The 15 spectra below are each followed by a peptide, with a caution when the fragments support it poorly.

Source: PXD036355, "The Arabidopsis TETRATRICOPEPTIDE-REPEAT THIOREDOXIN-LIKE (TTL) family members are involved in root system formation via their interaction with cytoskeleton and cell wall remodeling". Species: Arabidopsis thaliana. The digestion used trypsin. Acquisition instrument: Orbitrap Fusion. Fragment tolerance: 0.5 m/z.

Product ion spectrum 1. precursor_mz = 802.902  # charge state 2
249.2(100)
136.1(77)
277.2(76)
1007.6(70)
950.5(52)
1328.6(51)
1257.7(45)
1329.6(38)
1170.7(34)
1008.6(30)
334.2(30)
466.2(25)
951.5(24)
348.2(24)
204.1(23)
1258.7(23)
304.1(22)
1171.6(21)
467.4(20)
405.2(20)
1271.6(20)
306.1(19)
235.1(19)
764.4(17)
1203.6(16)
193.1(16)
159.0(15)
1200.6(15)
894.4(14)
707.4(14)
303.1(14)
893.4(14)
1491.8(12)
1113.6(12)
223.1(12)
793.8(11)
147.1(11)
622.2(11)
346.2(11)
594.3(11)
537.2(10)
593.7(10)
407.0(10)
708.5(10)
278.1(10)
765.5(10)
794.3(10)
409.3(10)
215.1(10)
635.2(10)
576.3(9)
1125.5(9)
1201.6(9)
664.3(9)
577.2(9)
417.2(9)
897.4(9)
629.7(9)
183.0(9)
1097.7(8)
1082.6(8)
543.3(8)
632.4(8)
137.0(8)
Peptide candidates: no confident match
Observed mass: 1603.789 Da

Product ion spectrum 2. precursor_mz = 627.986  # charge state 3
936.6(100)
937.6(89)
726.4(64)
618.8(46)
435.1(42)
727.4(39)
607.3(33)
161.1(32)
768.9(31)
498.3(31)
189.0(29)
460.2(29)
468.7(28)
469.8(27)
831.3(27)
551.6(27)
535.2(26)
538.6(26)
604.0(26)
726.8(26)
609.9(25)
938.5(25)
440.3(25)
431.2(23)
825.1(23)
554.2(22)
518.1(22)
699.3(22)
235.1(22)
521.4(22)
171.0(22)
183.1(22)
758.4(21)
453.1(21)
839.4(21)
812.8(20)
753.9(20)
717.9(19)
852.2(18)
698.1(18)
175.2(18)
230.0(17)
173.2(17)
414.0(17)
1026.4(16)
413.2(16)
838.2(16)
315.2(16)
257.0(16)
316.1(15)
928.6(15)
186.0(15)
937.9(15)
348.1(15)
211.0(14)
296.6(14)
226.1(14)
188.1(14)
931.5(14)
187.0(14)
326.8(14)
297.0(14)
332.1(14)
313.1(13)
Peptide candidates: {"STGNAGTSGNVPIYKPYR": 0.99}
Calculated mass: 1880.9381 Da; Matched intensity: 26%; Bond coverage: 9 of 17; Observed mass: 1880.936 Da; Stretches of unproven order: S1-T2, G3-A5, T7-S8, G9-V11, Y14-K15, P16-Y17
Fragment ions:
161.1  a2+
171.0  b2-H2O+
175.2  y1+
189.0  b2+
413.2  b5-H2O+
431.2  b5+
435.1  y3+
604.0  y10++
698.1  y12++
726.4  y5+
839.4  y6+
936.6  y7+

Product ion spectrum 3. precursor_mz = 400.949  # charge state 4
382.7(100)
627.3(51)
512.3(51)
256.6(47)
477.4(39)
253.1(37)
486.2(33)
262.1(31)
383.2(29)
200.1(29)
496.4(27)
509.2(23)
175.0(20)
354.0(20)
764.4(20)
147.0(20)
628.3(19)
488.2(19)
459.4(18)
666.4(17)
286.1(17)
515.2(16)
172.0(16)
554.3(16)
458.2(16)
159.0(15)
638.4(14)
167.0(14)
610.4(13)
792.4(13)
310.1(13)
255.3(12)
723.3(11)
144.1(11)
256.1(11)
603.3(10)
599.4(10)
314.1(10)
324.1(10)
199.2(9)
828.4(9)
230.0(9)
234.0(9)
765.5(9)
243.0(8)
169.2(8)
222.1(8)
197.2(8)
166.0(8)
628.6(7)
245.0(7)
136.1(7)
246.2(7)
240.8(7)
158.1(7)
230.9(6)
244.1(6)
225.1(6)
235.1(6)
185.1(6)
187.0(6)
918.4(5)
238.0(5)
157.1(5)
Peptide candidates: not identified
Observed mass: 1599.767 Da

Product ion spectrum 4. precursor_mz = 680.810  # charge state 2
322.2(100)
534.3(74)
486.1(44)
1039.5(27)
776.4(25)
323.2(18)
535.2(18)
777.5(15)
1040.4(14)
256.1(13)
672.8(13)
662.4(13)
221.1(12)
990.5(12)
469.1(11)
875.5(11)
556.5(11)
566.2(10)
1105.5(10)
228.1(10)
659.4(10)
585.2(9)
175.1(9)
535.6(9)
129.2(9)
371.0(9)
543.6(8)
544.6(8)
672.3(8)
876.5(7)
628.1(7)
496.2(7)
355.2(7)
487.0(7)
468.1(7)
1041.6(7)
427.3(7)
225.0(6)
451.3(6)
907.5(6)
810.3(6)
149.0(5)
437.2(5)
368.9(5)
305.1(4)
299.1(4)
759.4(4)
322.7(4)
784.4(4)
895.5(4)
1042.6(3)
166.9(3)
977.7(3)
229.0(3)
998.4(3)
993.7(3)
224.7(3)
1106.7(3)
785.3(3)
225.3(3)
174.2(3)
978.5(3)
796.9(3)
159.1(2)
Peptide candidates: {"[+26.0157]-NDDDVNKPDFR": 0.90}
Calculated mass: 1359.6055 Da; Matched intensity: 67%; Bond coverage: 9 of 10; Observed mass: 1359.605 Da; Stretches of unproven order: N1-D2
Fragment ions:
175.1  y1+
228.1  a2+
256.1  b2+
305.1  y2-NH3+
322.2  y2+
371.0  b3+
437.2  y3+
468.1  b4-H2O+
469.1  b4-NH3+
486.1  b4+
487.0  b4+ 13C
534.3  y4+
535.2  y4+ 13C
585.2  b5+
662.4  y5+
759.4  y6-NH3+
776.4  y6+
777.5  y6+ 13C
810.3  b7-NH3+
875.5  y7+
876.5  y7+ 13C
907.5  b8-NH3+
990.5  y8+
1039.5  b9+
1040.4  b9+ 13C
1105.5  y9+
1106.7  y9+ 13C

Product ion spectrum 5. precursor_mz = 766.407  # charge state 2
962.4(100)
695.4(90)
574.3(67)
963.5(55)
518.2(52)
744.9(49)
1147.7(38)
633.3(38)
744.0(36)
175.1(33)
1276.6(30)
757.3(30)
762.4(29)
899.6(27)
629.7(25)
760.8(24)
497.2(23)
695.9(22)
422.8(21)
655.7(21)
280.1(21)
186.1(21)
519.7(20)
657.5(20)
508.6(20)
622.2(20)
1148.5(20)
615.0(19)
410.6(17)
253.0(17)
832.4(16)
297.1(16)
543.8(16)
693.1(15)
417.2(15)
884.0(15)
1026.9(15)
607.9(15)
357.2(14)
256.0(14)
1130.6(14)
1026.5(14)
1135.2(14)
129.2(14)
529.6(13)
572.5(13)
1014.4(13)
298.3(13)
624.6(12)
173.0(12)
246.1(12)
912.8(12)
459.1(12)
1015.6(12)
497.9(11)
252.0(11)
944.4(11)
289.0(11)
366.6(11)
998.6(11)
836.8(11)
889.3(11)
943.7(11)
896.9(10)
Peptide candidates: {"AALEK[+57.0215]SLEDTKNR": 0.75}
Observed mass: 1530.799 Da
Fragment ions:
175.1  y1+
289.0  y2+
357.2  a4+
417.2  y3+
518.2  y4+
574.3  y9++
633.3  y5+
657.5  b6+
695.4  y11++
757.3  p-H2O++
762.4  y6+
899.6  b8+
962.4  y8+
963.5  y8+ 13C
1014.4  b9+
1130.6  y9-NH3+
1147.7  y9+
1148.5  y9+ 13C
1276.6  y10+

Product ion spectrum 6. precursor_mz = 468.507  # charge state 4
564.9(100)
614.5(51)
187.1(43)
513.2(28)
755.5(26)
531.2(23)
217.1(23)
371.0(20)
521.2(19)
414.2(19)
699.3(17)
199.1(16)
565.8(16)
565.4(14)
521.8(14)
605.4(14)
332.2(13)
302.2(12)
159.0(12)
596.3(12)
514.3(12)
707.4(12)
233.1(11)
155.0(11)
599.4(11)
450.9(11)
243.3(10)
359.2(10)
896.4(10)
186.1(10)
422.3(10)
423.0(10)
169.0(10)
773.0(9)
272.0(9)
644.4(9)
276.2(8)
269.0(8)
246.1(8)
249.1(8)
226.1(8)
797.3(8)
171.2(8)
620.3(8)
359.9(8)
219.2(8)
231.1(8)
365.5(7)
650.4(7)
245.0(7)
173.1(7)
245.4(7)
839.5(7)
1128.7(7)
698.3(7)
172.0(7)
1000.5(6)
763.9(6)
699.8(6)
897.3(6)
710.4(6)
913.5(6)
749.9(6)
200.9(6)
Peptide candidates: {"TAGPFGIVSGTK[+57.0215]FEFKK": 0.30, "TAGPFGIVSGTKFEFK[+57.0215]K": 0.25, "TAGPFGIVSGTKFE[+57.0215]FKK": 0.10, "TAGPFGIVSGTKFEFKK[+57.0215]": 0.05}
These differ only in where the modification sits.
Observed mass: 1869.999 Da
Fragment ions (first sequence):
173.1  b2+
276.2  y4++
422.3  y3+
521.2  y8++
531.2  b6+
564.9  y9++
614.5  y10++
644.4  b7+
698.3  y5+
699.3  y12++
763.9  y13-H2O++
773.0  y13++
1128.7  y9+

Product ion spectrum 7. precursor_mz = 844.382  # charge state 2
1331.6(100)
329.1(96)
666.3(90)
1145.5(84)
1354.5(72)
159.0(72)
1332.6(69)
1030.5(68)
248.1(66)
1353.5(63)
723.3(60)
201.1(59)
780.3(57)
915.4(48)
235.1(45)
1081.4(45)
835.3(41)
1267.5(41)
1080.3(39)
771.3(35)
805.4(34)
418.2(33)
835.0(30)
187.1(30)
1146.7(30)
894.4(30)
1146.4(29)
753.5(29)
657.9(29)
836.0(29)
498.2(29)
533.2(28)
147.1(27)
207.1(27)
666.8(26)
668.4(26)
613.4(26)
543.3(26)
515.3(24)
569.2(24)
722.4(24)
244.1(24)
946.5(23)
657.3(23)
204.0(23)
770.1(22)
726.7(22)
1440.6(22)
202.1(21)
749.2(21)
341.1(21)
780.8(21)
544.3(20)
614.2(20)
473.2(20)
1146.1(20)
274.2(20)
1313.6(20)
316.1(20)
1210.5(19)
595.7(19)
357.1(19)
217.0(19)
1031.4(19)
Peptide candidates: {"GAN[+0.9840]LWDDGSTHDAVTK": 0.98}
Calculated mass: 1686.7485 Da; Matched intensity: 47%; Bond coverage: 11 of 15; Observed mass: 1686.749 Da; Stretches of unproven order: G1-A2, G8-S9, T10-H11, A13-V14
Fragment ions:
147.1  y1+
159.0  imm(W)
244.1  b3+
248.1  y2+
357.1  b4+
418.2  y4+
515.3  a5+ or y5-H2O+
533.2  y5+
543.3  b5+
657.3  y12-H2O++
666.3  y12++
723.3  y13++
753.5  y7-H2O+
771.3  y7+
780.3  y14++
835.3  p-H2O++
915.4  y9+
1030.5  y10+
1031.4  y10+ 13C
1145.5  y11+
1313.6  y12-H2O+ or a13+
1331.6  y12+
1332.6  y12+ 13C
1440.6  b14+

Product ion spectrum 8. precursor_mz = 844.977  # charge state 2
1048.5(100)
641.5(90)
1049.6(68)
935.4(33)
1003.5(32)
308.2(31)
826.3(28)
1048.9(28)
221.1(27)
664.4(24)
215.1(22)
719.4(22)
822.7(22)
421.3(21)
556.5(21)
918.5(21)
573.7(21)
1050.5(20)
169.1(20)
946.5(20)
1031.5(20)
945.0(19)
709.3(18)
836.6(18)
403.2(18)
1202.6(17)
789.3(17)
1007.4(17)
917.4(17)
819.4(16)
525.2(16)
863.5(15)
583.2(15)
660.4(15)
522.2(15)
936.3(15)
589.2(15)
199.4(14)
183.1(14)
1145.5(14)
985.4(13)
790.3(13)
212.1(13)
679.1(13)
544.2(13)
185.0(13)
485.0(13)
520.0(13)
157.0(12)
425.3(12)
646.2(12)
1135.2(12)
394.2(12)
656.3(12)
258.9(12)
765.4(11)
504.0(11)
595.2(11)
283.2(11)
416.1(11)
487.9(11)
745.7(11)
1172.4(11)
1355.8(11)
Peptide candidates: {"[+57.0215]-ILGTKSDYLPPILTT": 0.25, "ILGTK[+57.0215]SDYLPPILTT": 0.10}
These differ only in where the modification sits.
Observed mass: 1687.939 Da
Fragment ions (first sequence):
221.1  y2+
544.2  y5+
641.5  y6+
917.4  y8+ or b8-H2O+
918.5  b8-NH3+
935.4  b8+
936.3  b8+ 13C
1031.5  b9-NH3+
1048.5  b9+
1145.5  b10+
1355.8  b12+

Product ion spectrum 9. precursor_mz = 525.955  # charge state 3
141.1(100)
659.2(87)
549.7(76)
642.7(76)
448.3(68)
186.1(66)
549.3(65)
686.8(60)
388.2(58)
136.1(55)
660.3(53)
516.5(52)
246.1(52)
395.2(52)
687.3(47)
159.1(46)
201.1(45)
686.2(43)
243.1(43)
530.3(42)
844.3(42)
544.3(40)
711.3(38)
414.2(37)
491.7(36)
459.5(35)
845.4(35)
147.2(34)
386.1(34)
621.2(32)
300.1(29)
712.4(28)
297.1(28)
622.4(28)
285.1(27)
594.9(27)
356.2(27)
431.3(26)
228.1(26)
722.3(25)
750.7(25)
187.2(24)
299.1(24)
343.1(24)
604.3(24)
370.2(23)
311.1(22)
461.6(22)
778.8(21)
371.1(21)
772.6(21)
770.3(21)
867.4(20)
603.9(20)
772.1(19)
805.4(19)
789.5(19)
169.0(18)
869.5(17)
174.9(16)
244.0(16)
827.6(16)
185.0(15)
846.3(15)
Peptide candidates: {"[+57.0215]-KVYVGQGQDGVAAVK": 0.40, "K[+57.0215]VYVGQGQDGVAAVK": 0.35}
These differ only in where the modification sits.
Observed mass: 1574.843 Da
Fragment ions (first sequence):
136.1  imm(Y)
159.1  y3++
186.1  b1+
228.1  y2-H2O+
246.1  y2+
285.1  b2+
370.2  y4-H2O+
388.2  y4+
395.2  b7++
448.3  b3+
459.5  b8++
544.3  y6+
594.9  b11++
604.3  b5+
659.2  y7+
789.5  b7+
844.3  y9+

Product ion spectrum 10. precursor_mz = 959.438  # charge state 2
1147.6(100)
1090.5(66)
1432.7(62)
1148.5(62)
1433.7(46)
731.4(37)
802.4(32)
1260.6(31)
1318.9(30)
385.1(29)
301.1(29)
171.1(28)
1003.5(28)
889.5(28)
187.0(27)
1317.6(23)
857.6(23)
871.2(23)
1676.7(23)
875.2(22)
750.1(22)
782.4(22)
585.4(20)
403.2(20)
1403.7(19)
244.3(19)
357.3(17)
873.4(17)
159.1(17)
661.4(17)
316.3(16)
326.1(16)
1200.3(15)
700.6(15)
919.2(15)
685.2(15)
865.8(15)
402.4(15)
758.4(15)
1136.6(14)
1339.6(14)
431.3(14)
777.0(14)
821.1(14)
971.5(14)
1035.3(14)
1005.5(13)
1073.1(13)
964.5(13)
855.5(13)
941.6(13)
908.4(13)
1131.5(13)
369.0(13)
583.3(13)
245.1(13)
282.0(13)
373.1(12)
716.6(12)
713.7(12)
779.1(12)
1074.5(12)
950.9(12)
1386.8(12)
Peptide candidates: {"GLADEN[+0.9840]GLGSNSADDVTGPK": 0.95}
Calculated mass: 1916.8599 Da; Matched intensity: 49%; Bond coverage: 15 of 19; Observed mass: 1916.861 Da; Stretches of unproven order: G1-L2, D14-V16, P19-K20
Fragment ions:
171.1  b2+
244.3  y2+
301.1  y3+
357.3  b4+
385.1  y4-NH3+
402.4  y4+
583.3  b6-H2O+
731.4  y7+
802.4  y8+
889.5  y9+
1003.5  y10+
1090.5  y11+
1147.6  y12+
1148.5  y12+ 13C
1260.6  y13+
1317.6  y14+
1432.7  y15+
1433.7  y15+ 13C
1676.7  y17+

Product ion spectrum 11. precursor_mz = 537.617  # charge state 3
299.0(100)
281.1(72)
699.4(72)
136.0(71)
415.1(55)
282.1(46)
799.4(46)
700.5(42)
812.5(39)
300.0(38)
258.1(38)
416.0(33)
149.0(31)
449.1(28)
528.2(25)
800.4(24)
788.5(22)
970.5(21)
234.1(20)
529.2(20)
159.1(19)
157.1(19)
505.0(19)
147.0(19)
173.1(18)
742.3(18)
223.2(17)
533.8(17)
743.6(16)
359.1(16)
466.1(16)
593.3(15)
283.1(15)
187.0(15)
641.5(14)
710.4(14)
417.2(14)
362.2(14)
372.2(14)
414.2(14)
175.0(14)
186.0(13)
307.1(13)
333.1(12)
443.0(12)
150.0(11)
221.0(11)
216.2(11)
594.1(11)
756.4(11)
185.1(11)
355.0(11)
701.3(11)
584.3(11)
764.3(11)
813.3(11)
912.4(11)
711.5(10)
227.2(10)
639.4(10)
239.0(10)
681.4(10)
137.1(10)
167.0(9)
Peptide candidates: {"LK[+57.0215]NDISALYSSGASK": 0.45, "[+57.0215]-LKNDISALYSSGASK": 0.25}
These differ only in where the modification sits.
Observed mass: 1609.829 Da
Fragment ions (first sequence):
136.0  imm(Y)
147.0  y1+
234.1  y2+
281.1  b2-H2O+
299.0  b2+
362.2  y4+
449.1  y5+
528.2  b4+
699.4  y7+
700.5  y7+ 13C
799.4  b7+
800.4  b7+ 13C
812.5  y8+
813.3  y8+ 13C
912.4  b8+
970.5  y10+

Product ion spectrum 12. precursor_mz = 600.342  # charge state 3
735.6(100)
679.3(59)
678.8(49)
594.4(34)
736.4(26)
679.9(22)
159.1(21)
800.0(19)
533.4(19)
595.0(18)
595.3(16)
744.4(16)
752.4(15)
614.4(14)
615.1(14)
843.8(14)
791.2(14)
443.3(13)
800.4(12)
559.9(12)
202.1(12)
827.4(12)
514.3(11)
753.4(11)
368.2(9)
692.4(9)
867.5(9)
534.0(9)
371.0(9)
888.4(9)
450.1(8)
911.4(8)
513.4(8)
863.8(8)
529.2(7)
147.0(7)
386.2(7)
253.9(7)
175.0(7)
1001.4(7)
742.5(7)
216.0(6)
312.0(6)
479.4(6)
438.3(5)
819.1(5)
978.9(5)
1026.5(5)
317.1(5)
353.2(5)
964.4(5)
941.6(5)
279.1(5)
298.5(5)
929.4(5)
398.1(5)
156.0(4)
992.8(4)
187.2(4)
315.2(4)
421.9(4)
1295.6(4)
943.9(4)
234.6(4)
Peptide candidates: no confident match
Observed mass: 1798.004 Da

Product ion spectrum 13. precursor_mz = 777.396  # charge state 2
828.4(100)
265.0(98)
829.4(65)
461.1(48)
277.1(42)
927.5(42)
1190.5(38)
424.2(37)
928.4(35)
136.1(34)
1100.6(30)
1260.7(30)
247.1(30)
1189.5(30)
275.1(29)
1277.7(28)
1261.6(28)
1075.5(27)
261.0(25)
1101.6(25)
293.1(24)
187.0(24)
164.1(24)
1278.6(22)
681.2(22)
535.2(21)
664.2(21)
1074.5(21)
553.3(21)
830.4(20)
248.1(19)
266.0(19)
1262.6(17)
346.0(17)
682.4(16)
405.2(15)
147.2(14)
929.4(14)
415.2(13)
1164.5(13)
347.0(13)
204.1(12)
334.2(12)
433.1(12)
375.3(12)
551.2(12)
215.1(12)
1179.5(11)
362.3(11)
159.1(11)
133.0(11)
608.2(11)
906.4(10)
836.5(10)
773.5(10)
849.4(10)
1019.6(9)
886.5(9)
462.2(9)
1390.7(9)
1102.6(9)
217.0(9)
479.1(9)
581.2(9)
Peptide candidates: {"[+26.0157]-HLLAMNEAIC[+57.0215]IDK": 0.85}
Calculated mass: 1552.7742 Da; Matched intensity: 25%; Bond coverage: 8 of 12; Observed mass: 1552.777 Da; Stretches of unproven order: M5-A8, I11-D12
Fragment ions:
136.1  a1+
147.2  y1+
164.1  b1+
277.1  b2+
362.3  a3+
375.3  y3+
433.1  a4+
461.1  b4+
462.2  b4+ 13C
535.2  y4+
906.4  b8+
1019.6  b9+
1075.5  y9-H2O+
1164.5  y10+
1179.5  b10+
1277.7  y11+
1278.6  y11+ 13C
1390.7  y12+

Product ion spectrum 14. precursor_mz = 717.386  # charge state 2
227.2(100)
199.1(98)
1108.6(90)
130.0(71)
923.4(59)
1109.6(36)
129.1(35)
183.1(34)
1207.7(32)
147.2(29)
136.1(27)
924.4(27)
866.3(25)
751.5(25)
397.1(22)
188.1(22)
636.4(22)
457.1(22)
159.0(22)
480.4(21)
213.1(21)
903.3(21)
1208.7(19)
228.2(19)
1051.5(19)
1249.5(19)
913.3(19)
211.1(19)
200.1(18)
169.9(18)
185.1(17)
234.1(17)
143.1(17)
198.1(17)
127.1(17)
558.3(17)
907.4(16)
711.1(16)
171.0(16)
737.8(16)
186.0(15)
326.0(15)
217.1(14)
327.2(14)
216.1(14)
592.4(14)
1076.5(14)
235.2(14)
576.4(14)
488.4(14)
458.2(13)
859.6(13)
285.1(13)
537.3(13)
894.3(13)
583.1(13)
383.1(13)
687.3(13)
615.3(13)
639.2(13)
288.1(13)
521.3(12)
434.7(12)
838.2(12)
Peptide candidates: {"ILVGQGN[+0.9840]DGVSFVK": 0.98}
Calculated mass: 1432.7562 Da; Matched intensity: 41%; Bond coverage: 8 of 13; Observed mass: 1432.757 Da; Stretches of unproven order: G6-N7, G9-V10, S11-V13
Fragment ions:
129.1  y1-H2O+
147.2  y1+
199.1  a2+
227.2  b2+
480.4  y4+
636.4  y6+
751.5  y7+
923.4  y9+
924.4  y9+ 13C
1051.5  y10+
1108.6  y11+
1109.6  y11+ 13C
1207.7  y12+
1208.7  y12+ 13C

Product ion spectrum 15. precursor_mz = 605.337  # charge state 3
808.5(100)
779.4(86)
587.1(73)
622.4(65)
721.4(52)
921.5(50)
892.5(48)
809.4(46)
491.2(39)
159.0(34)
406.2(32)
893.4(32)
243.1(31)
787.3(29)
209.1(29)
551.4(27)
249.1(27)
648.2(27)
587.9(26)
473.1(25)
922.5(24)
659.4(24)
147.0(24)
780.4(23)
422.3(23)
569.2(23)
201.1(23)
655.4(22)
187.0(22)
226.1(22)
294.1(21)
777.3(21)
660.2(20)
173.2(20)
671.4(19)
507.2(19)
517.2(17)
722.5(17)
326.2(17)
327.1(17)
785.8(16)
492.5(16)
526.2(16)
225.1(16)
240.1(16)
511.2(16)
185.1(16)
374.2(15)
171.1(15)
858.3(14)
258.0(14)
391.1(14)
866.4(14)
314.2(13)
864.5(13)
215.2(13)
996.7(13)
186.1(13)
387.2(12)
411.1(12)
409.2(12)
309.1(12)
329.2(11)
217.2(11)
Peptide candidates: {"NKYLEMLLSVAEKFK via the M+1 peak": 0.99}
Calculated mass: 1811.9855 Da; Matched intensity: 47%; Bond coverage: 12 of 14; Protein match: Protein disulfide-isomerase 2-3 (PDIL2-3, O48773); Organism: Arabidopsis thaliana; Observed mass: 1812.989 Da (M+1 peak); Stretches of unproven order: N1-K2, E5-M6
Fragment ions:
147.0  y1+
215.2  a2+
225.1  b2-H2O+
243.1  b2+
294.1  y2+
406.2  b3+
422.3  y3+
551.4  y4+
622.4  y5+
648.2  y11++
721.4  y6+
722.5  y6+ 13C
779.4  b6+
780.4  b6+ 13C
808.5  y7+
809.4  y7+ 13C
892.5  b7+
893.4  b7+ 13C
921.5  y8+
922.5  y8+ 13C